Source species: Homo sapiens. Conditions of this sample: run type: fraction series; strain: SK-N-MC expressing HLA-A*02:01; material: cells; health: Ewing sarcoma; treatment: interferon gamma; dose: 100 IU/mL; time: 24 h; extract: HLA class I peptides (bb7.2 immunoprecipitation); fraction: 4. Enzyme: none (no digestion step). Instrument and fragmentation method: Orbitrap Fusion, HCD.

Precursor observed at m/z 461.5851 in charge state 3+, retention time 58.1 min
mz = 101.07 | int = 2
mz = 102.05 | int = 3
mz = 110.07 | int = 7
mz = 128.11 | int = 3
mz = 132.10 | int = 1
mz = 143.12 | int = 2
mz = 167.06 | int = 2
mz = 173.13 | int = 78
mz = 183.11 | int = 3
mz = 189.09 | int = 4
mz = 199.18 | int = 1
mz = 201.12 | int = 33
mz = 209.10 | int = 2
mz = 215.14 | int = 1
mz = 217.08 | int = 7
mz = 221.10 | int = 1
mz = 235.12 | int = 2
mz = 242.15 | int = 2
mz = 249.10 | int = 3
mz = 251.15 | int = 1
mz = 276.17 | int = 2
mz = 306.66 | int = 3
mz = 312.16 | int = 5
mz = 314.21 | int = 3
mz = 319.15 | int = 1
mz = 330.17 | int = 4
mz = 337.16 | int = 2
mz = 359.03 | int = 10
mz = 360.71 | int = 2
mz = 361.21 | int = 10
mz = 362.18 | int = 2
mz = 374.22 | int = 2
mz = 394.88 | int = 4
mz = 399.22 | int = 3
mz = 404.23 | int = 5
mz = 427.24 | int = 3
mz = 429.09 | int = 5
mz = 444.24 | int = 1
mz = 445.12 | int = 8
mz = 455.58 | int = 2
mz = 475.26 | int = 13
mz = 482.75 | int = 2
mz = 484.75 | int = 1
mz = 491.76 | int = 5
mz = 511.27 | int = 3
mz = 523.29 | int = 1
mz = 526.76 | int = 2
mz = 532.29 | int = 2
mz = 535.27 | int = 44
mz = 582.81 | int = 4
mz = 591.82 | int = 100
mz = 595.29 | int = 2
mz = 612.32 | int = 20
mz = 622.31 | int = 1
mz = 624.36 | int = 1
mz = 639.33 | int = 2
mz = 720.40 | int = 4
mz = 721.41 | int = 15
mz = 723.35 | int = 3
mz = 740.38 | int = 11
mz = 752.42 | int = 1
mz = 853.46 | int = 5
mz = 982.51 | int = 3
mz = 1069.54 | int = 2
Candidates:
1) SLLSELQHAQRT, probability 0.99
PTMs: none | Calculated mass: 1381.7314 Da | Precursor error: +1.5 ppm | Share of listed intensity explained: 80% | Backbone bonds with an ion: 9 of 11 | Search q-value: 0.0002 | Source protein: Guanylate-binding protein 5 (GBP5, Q96PP8) | Protein positions: 565-576 | Protein's organism: Homo sapiens | Order not shown by the fragments: S1-L2, R11-T12
Annotated peaks:
101.07 immonium Q
102.05 y1-H2O
110.07 immonium H
173.13 a2
183.11 b2-H2O
189.09 SE-CO internal
201.12 b2
209.10 HA internal
217.08 SE internal
242.15 LQ internal
276.17 y2
306.66 y5^2
312.16 LSE-H2O internal
314.21 b3
330.17 LSE internal
337.16 QHA internal
362.18 y6-NH3^2
394.88 y10^3
404.23 y3
427.24 y7^2
455.58 p-H2O^3
475.26 y4
482.75 y8-H2O^2
491.76 y8^2
526.76 y9-NH3^2
535.27 y9^2
582.81 y10-H2O^2
591.82 y10^2
595.29 y5-NH3
612.32 y5
723.35 y6-NH3
740.38 y6
853.46 y7
982.51 y8
1069.54 y9